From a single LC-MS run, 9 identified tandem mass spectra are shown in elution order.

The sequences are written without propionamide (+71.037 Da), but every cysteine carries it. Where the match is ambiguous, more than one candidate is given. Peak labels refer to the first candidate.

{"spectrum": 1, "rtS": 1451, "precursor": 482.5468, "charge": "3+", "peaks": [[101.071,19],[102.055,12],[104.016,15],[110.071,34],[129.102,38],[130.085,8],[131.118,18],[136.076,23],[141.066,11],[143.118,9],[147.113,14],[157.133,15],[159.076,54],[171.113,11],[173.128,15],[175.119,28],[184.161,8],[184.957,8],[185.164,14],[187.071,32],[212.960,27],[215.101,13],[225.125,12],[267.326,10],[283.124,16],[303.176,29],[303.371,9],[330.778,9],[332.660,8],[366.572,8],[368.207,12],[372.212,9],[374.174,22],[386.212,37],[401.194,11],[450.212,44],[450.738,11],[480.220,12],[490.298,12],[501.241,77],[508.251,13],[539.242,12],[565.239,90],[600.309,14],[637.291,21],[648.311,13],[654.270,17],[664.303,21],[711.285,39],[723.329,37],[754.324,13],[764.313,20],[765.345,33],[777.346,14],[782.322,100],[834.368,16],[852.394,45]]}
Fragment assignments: imm. H at 110.07, y1 at 175.12, y5 2+ at 283.12, y3 at 303.18, y6 2+ at 332.66, y4-CH4SO at 386.21, y4 at 450.21, y5-CH4SO at 501.24, b5 at 539.24, y5 at 565.24, y6-CH4SO at 600.31, b6 at 654.27, y6 at 664.30, b7 at 711.29, a8 at 754.32, b8-H2O at 764.31, b8 at 782.32
Match: CGHGLDGAVDM(ox)GAR (99%)
Modifications: oxidation on M11
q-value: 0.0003
Precursor neutral mass: 1444.619 Da

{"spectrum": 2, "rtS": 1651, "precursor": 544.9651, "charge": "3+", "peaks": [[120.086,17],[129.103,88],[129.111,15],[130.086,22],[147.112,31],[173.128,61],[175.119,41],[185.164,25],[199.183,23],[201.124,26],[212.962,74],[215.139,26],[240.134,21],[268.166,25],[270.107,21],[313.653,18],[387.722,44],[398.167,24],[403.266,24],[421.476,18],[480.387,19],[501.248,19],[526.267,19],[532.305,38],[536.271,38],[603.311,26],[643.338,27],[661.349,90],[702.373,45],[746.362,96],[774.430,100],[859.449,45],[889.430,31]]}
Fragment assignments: y1-H2O at 129.10, y1-NH3 at 130.09, y1 at 147.11, internal-SL-CO at 173.13, internal-SL at 201.12, b2-NH3 at 240.13, y6 2+ at 387.72, y3 at 403.27, y4 at 532.31, y5-H2O at 643.34, y5 at 661.35, b7 at 746.36, y6 at 774.43, b8 at 859.45
Match: KQSLSSDIIEEQKK (90%)
Modifications: none
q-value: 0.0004
Precursor neutral mass: 1631.873 Da

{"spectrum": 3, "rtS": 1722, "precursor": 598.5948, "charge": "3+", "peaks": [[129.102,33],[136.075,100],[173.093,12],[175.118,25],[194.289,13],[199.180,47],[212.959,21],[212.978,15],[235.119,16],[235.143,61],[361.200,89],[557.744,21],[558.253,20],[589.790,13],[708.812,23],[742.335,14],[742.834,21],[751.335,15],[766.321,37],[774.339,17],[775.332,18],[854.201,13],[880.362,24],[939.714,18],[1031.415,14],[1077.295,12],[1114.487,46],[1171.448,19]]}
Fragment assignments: imm. Y at 136.08, y1 at 175.12, internal-PH at 235.12, a2 at 235.14, y2 at 361.20, y9 2+ at 557.74, y12 2+ at 708.81, y6 at 751.34, y13 2+ at 766.32, y7 at 880.36, y9 at 1114.49
Match: VYDSSQPHESTSDWR (99%)
Modifications: none
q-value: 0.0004
Precursor neutral mass: 1792.763 Da

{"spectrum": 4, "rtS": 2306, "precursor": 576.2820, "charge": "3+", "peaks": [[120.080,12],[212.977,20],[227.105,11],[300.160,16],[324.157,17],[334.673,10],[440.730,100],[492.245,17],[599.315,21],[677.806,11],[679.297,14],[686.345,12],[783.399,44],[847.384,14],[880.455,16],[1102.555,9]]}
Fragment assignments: b2 at 227.11, y5 2+ at 300.16, internal-PEP at 324.16, y6-H2O 2+ at 334.67, y8 2+ at 440.73, internal-PPEPA at 492.25, y5 at 599.32, b6 at 679.30, y6 at 686.35, y7 at 783.40, b8 at 847.38, y8 at 880.46
Match: EPEPPEPAPPSPETPR (90%)
Modifications: none
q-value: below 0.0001
Precursor neutral mass: 1725.824 Da

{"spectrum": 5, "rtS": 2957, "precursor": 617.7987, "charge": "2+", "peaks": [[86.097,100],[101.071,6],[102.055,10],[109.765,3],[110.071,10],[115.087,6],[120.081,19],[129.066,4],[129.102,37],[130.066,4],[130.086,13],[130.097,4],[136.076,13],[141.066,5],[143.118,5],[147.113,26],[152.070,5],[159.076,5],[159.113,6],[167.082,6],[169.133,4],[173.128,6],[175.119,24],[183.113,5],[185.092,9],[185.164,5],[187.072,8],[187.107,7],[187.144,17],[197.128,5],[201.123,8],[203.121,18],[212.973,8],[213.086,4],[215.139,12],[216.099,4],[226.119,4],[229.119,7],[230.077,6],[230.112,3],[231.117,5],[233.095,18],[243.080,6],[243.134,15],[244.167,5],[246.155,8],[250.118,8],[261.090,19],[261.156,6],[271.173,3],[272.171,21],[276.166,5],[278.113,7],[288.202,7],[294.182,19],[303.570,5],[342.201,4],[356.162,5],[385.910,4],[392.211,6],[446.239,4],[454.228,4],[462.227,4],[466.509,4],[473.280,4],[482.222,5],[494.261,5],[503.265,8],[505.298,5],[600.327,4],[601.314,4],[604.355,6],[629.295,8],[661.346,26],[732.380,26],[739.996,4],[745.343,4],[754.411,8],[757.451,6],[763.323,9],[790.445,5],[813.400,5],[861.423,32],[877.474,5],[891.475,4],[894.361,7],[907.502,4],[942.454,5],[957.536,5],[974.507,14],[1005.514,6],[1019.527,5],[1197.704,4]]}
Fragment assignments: imm. L/I at 86.10, a1 at 102.06, y1 at 175.12, a2 at 233.10, b2-H2O at 243.08, y2 at 246.16, b2 at 261.09, b3-H2O at 356.16, y4 at 473.28, y6 at 661.35, y7 at 732.38, y8 at 861.42, y9 at 974.51
Match: EMIEAGMNIAR (99%)
Modifications: none
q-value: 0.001
Precursor neutral mass: 1233.583 Da
Looks chimeric with: MVNHFIAEFK/2 at m/z 618.32, with y1 at 147.11, b2 at 231.12, y2 at 294.18, y4 at 494.26, y6 at 754.41, b7 at 813.40, y7 at 891.48, b8 at 942.45, y8 at 1005.51

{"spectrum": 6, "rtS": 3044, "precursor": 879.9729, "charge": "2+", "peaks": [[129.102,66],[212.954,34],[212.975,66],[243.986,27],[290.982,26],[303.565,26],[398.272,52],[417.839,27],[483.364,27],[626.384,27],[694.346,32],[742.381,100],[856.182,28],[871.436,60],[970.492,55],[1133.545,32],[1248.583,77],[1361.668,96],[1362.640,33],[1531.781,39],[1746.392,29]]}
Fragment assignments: b4 at 398.27, b6 at 626.38, y7 at 742.38, y8 at 871.44, y9 at 970.49, y10 at 1133.55, y11 at 1248.58, y12 at 1361.67, y14 at 1531.78
Match: KVAVLDYVEPSPQGTR (90%)
Modifications: none
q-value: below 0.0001
Precursor neutral mass: 1757.931 Da

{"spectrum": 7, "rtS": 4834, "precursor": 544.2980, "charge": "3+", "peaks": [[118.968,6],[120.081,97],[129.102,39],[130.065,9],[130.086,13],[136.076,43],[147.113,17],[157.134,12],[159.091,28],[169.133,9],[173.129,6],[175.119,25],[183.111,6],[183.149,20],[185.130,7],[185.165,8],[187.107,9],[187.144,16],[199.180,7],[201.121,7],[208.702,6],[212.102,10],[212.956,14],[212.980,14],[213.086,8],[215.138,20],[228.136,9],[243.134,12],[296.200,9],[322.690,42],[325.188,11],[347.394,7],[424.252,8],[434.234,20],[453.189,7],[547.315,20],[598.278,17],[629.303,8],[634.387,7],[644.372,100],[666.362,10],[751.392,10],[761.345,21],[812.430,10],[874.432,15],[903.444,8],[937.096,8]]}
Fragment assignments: imm. Y at 136.08, y1 at 175.12, b2 at 213.09, y6 2+ at 322.69, y4 at 434.23, y5 at 547.32, b6 at 598.28, y6 at 644.37, b7 at 761.35, b8 at 874.43
Match: DPNTGLYLLPLTSAR (99%)
Modifications: none
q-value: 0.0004
Precursor neutral mass: 1629.872 Da

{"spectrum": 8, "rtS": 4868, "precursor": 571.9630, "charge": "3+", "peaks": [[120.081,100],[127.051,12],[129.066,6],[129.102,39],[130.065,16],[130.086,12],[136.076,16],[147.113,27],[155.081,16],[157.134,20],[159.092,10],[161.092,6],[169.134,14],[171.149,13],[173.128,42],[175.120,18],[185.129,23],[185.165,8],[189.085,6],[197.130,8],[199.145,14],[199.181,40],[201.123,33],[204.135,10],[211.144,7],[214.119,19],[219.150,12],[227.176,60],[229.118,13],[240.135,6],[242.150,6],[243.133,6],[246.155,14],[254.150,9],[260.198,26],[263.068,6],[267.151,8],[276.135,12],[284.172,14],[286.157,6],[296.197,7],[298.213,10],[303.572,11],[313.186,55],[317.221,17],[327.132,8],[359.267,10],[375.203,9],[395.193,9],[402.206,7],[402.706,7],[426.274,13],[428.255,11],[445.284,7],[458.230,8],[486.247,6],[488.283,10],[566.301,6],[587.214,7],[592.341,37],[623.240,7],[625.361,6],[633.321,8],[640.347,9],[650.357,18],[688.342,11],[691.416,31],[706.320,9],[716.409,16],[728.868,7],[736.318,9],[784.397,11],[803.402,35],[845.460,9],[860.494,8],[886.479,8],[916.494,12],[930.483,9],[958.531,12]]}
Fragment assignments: imm. F at 120.08, y1-H2O at 129.10, y1-NH3 at 130.09, y1 at 147.11, a2 at 161.09, b2 at 189.09, y2 at 204.14, y3 at 317.22, internal-VFQ at 375.20, y4-NH3 at 428.26, y4 at 445.28, y5 at 592.34, b6 at 623.24, y6 at 691.42, b7 at 736.32
Match: STAM(ox)DTLSSLVFQLGK (99%)
Modifications: oxidation on M4
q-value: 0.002
Precursor neutral mass: 1712.867 Da

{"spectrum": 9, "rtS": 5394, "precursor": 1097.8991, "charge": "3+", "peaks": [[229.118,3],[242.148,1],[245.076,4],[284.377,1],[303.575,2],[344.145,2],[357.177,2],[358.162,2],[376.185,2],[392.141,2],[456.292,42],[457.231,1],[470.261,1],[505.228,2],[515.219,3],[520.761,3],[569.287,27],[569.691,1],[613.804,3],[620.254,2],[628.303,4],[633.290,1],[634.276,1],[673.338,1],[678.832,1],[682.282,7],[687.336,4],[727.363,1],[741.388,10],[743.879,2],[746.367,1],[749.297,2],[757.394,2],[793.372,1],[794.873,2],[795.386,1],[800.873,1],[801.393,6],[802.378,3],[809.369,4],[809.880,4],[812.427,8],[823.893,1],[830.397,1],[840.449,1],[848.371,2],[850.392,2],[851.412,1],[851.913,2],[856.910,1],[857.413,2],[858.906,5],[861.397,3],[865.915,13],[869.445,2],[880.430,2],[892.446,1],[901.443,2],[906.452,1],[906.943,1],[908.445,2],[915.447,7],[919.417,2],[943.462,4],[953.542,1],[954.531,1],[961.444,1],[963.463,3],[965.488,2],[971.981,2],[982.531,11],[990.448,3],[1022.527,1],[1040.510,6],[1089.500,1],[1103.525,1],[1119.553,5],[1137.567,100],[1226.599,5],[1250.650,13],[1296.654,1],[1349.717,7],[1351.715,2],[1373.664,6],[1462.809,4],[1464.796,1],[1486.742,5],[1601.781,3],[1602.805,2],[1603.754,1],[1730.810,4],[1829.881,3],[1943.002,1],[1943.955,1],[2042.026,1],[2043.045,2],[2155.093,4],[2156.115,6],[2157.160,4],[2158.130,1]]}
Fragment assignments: internal-DL at 229.12, internal-IAG at 242.15, internal-DE at 245.08, internal-DEV at 344.15, internal-QDL at 357.18, internal-IDE at 358.16, internal-FLD at 376.19, internal-DEF at 392.14, y4 at 456.29, internal-LDEV at 457.23, internal-QDLI at 470.26, internal-IDEF at 505.23, b4 at 515.22, y9 2+ at 520.76, y10 2+ at 569.29, b11 2+ at 613.80, b5 at 628.30, internal-PPGEWD at 682.28, b12 2+ at 687.34, b6 at 741.39, b13 2+ at 743.88, y6 at 757.39, b14 2+ at 801.39, b7 at 812.43, b15-H2O 2+ at 856.91, b15-H2O 2+ 13C at 857.41, b15 2+ at 865.92, b8 at 869.45, b16-NH3 2+ at 906.94, b16 2+ at 915.45, y8 at 943.46, a9 at 954.53, b17 2+ at 971.98, b9 at 982.53, y9 at 1040.51, y10-H2O at 1119.55, y10 at 1137.57, b11 at 1226.60, y11 at 1250.65, y12 at 1349.72, b12 at 1373.66, y13 at 1462.81, b13 at 1486.74, b14 at 1601.78, b15 at 1730.81, b16 at 1829.88, b18 at 2042.03, b18 13C at 2043.05
Match: DRQDLIAGIDEFLDEVIVLPPGEWDPAIR (99%)
Modifications: none
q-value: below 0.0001
Precursor neutral mass: 3290.675 Da

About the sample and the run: The sample was taken from Bos taurus. The study asks why Holstein dairy cows with high milk urea concentrations have lower renal clearance of urea, uric acid and creatinine. It compares renal clearance and the kidney cortex and medulla proteome of 9 high-milk-urea cows with 9 low-milk-urea cows kept on the same diet. The proteins underwent trypsin digestion. Spectra were acquired on Q Exactive HF.